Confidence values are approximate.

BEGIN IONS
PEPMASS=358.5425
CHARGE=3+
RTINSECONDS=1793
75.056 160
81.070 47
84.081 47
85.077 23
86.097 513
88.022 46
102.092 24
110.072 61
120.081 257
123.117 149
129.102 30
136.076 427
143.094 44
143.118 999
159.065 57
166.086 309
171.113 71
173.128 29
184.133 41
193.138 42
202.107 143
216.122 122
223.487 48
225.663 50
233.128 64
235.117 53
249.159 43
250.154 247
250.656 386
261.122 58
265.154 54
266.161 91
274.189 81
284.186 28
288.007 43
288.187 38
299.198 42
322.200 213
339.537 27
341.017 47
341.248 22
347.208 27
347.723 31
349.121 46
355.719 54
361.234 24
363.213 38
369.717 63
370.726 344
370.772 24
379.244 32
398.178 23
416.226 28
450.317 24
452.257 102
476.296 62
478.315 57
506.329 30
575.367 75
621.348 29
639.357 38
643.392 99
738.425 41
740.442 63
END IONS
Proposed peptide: GIYPHKLVF (prob. 98%)
Monoisotopic mass: 1072.6070 Da | Error: -1.2 ppm | Bond coverage: 7 of 8 | Protein's organism: Homo sapiens | Measured neutral mass: 1072.606 Da | Stretches of unproven order: K6-L7
Peak identities: 84.081 [immonium K-NH3]; 86.097 [immonium L/I]; 110.072 [immonium H]; 120.081 [immonium F]; 136.076 [immonium Y]; 143.118 [a2]; 166.086 [y1]; 171.113 [b2]; 233.128 [YP-CO internal]; 235.117 [PH internal]; 261.122 [YP internal]; 265.154 [y2]; 266.161 [HK internal]; 322.200 [y5 2+]; 339.537 [y8 3+]; 363.213 [PHK internal]; 370.726 [y6 2+]; 379.244 [HKL internal]; 452.257 [y7 2+]; 476.296 [PHKL internal]; 478.315 [HKLV internal]; 506.329 [y4]; 575.367 [PHKLV internal]; 643.392 [y5]; 740.442 [y6]

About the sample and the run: The sample material stems from Homo sapiens. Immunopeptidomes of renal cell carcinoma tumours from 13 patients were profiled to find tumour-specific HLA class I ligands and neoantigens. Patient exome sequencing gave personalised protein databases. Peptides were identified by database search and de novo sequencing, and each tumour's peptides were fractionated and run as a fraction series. No protease was added before measurement. Spectra were acquired on Q Exactive HF.